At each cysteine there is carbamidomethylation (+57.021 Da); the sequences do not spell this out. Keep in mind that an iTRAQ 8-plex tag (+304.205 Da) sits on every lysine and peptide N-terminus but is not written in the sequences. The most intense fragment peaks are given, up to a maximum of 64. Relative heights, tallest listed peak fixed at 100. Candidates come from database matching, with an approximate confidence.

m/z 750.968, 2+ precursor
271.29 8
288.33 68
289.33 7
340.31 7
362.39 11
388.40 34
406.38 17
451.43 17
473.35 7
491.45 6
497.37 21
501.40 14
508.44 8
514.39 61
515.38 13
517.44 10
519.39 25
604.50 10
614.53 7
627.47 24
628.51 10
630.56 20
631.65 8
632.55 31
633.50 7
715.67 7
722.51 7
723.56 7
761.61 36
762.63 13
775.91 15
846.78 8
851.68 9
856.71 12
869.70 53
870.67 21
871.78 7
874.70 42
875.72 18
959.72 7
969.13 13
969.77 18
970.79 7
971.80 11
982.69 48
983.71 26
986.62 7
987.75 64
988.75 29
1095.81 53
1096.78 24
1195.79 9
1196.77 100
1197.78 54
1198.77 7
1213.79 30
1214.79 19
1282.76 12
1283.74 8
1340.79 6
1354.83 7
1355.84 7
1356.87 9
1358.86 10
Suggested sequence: TLLELIPELR, firm, 99%
Chemical formula: C62[13C]7H121N16[15N]O19; Bonds covered: 7 of 9; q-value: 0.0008; From protein: Leucine-rich PPR motif-containing protein, mitochondrial (Lrpprc, Q5SGE0); Precursor neutral mass: 1499.921 Da; Residues the ladder does not order: P7-E8, L9-R10
Fragment annotation: 288.33: y2, 514.39: y4, 627.47: y5, 869.70: y7, 982.69: y8, 1095.81: y9, 406.38: b1, 519.39: b2, 632.55: b3, 761.61: b4, 874.70: b5, 987.75: b6, 1213.79: b8, 271.29: y2-NH3, 497.37: y4-NH3, 722.51: y6-H2O, 723.56: y6-NH3, 851.68: y7-H2O, 501.40: b2-H2O, 614.53: b3-H2O, 856.71: b5-H2O, 969.77: b6-H2O, 1195.79: b8-H2O, 491.45: a2, 604.50: a3, 959.72: a6, 515.38: y4 iso1, 628.51: y5 iso1, 633.50: b3 iso1, 762.63: b4 iso1, 870.67: y7 iso1, 875.72: b5 iso1, 970.79: b6-H2O iso1, 983.71: y8 iso1, 988.75: b6 iso1, 1096.78: y9 iso1, 1214.79: b8 iso1

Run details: This one is from Rattus rattus. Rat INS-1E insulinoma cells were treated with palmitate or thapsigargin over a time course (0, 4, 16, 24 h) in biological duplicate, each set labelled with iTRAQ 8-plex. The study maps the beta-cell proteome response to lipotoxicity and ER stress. Sample details: material: INS-1E insulinoma cells; strain: INS-1E. The peptides come from proteins digested with trypsin. For these measurements the instrument was LTQ Orbitrap Velos and fragmentation was done by CID. The fragment scans are low resolution (about ±0.5 m/z).